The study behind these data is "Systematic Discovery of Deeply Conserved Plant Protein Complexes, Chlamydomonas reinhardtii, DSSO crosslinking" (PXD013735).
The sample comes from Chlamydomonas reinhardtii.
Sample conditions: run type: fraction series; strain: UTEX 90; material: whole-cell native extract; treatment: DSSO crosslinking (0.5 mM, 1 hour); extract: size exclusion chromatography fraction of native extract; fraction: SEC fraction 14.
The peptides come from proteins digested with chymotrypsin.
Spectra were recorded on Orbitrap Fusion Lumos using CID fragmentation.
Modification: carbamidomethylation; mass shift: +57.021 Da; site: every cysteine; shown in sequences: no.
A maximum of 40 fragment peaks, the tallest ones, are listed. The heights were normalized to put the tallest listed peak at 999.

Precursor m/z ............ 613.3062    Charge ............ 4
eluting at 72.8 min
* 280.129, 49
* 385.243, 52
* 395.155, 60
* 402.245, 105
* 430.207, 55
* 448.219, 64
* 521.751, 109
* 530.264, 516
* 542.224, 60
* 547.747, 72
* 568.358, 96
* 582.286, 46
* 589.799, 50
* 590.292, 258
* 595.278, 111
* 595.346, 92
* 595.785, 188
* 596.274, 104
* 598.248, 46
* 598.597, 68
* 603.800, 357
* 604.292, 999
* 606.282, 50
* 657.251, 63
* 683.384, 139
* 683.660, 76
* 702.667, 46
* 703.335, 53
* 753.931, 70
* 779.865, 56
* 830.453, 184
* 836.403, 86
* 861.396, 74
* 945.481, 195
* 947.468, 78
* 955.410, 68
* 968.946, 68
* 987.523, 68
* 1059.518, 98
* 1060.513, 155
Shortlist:
1) AGDKTVYEEIADGKDEVDLGGRL | weak, 40%
2) WLLGRGFSLEQDVVSSAAEGNNT | very weak, 5%
The fragments do not clearly separate these candidates.
Annotated peaks (best match):
* 280.129, 49 (n/a)
* 385.243, 52 (n/a)
* 395.155, 60 (n/a)
* 402.245, 105 (y4)
* 430.207, 55 (n/a)
* 448.219, 64 (n/a)
* 521.751, 109 (n/a)
* 530.264, 516 (n/a)
* 542.224, 60 (n/a)
* 547.747, 72 (n/a)
* 568.358, 96 (n/a)
* 582.286, 46 (n/a)
* 589.799, 50 (n/a)
* 590.292, 258 (n/a)
* 595.278, 111 (n/a)
* 595.346, 92 (n/a)
* 595.785, 188 (n/a)
* 596.274, 104 (n/a)
* 598.248, 46 (n/a)
* 598.597, 68 (n/a)
* 603.800, 357 (n/a)
* 604.292, 999 (n/a)
* 606.282, 50 (n/a)
* 657.251, 63 (n/a)
* 683.384, 139 (n/a)
* 683.660, 76 (b19^3)
* 702.667, 46 (b20^3)
* 703.335, 53 (n/a)
* 753.931, 70 (n/a)
* 779.865, 56 (n/a)
* 830.453, 184 (n/a)
* 836.403, 86 (n/a)
* 861.396, 74 (b16^2)
* 945.481, 195 (n/a)
* 947.468, 78 (n/a)
* 955.410, 68 (n/a)
* 968.946, 68 (n/a)
* 987.523, 68 (n/a)
* 1059.518, 98 (n/a)
* 1060.513, 155 (n/a)